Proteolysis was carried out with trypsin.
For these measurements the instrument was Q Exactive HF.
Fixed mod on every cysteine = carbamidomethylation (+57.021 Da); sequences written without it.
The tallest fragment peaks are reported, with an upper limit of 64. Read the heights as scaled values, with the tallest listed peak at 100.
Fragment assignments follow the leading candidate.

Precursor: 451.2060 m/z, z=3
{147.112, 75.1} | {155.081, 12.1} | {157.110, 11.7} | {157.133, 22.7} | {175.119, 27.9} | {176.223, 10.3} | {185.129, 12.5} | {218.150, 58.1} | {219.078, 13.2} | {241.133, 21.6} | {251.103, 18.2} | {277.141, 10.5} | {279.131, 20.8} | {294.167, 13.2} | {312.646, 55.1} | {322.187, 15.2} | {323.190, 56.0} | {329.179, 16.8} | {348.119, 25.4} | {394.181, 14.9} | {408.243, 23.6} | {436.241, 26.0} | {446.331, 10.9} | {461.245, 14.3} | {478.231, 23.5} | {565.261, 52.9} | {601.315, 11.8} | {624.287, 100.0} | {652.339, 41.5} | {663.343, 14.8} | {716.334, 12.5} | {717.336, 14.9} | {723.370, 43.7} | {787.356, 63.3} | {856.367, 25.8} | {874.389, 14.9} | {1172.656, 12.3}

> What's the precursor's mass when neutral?
1350.596 Da, where the mass equals 3 times (m/z − 1.00728).

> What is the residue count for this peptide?
Its length is 12 residues.

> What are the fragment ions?
147.11 is y1; 218.15 is y2; 478.23 is y4; 565.26 is y5; 294.17 is b2; 624.29 is b6; 312.65 is b6^2; 787.36 is b7; 394.18 is b7^2; 874.39 is b8; 329.18 is y3-18; 277.14 is b2-17; 856.37 is b8-18; 323.19 is a3; 219.08 is SM internal; 251.10 is YS internal

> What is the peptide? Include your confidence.
HRGSADYSMEAK, probability 99%

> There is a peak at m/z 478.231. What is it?
m/z 478.231 represents y4, namely the last 4 residues (MEAK), charge 1+.

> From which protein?
Transducin-like enhancer protein 3 (TLE3, Q04726), residues 214 to 225.

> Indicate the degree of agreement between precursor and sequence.
-1.8 ppm, based on a calculated m/z of 451.2068.